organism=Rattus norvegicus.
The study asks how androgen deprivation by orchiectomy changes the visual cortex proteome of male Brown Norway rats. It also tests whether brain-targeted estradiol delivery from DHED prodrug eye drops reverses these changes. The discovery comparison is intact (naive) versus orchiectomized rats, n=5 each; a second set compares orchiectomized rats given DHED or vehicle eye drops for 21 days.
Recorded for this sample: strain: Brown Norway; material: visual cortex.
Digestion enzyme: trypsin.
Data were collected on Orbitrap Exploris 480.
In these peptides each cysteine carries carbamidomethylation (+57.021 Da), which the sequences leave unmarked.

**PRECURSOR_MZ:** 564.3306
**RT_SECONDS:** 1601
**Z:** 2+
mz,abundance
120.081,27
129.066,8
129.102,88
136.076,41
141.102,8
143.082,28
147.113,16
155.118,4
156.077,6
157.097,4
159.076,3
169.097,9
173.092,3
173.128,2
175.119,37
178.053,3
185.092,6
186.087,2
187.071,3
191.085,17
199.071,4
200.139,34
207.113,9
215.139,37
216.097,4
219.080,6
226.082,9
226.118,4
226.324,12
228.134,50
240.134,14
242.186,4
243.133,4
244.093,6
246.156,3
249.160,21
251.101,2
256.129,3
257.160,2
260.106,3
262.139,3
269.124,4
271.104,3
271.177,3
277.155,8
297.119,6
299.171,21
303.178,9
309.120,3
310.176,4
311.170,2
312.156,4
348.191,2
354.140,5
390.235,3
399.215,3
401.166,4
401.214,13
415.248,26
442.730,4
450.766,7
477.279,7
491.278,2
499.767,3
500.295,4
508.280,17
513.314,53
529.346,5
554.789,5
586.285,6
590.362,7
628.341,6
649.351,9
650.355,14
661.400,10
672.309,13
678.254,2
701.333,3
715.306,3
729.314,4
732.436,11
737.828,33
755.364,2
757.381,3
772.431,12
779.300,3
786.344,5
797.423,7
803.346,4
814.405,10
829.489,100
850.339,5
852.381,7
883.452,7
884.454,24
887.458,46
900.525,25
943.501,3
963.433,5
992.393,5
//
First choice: NLAPAAISSKR - 99%
Mods: none
Monoisotopic mass: 1126.6459 Da
Precursor mass error: +0.7 ppm
Share of listed intensity explained: 30%
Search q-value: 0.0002
Protein: Protein bassoon (Bsn, O88778)
Residues: 3342-3352
Protein's organism: Rattus norvegicus
Neutral mass: 1126.647 Da
Ions assigned: y1 = 175.119 | a2 = 200.139 | b2 = 228.134 | APA internal = 240.134 | a3 = 271.177 | b3 = 299.171 | APAA internal = 311.170 | y8++ = 415.248 | y9++ = 450.766 | y4 = 477.279 | y5 = 590.362 | y6 = 661.400 | y7 = 732.436 | y8 = 829.489 | y9 = 900.525